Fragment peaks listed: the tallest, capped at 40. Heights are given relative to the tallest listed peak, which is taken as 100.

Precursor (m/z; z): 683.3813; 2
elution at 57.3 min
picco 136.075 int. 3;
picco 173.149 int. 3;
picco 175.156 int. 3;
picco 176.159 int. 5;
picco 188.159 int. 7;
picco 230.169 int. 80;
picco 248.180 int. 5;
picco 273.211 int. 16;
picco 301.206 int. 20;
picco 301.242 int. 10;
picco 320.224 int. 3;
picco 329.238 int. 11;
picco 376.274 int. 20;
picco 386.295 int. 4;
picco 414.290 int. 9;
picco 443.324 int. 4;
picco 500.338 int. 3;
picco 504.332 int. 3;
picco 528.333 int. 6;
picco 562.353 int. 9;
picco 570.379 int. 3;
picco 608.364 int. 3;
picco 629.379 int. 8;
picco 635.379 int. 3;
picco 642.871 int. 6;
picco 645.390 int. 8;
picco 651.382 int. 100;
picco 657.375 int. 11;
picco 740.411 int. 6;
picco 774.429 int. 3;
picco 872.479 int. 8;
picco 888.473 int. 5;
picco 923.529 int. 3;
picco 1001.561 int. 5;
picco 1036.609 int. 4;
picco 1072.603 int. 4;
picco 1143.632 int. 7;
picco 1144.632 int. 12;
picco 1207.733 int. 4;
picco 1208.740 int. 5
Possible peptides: {"(+229.16)-ALNEM(+15.99)WK(+229.16)": "99%"}
Molecular formula: C56[13C]8H102N12[15N]2O16S
Neutral mass: 1364.748 Da
Ion assignments: [(651.382, "precursor-CH4SO(2+)"), (230.169, "cleaved tag"), (301.206, "b1"), (376.274, "y1"), (273.211, "a1"), (657.375, "b4"), (414.290, "b2"), (562.353, "y2"), (645.390, "y3-CH4SO"), (629.379, "a4"), (528.333, "b3"), (740.411, "b5-CH4SO"), (888.473, "y5-CH4SO"), (1001.561, "y6-CH4SO"), (386.295, "a2"), (500.338, "a3"), (774.429, "y4-CH4SO")]

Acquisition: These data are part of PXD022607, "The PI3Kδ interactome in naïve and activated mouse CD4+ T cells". The sample was taken from Mus musculus. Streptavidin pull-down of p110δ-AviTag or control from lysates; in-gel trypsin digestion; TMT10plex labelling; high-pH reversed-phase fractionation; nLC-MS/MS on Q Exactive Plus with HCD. The sample was digested using trypsin. Spectra from Q Exactive Plus, fragmentation method HCD.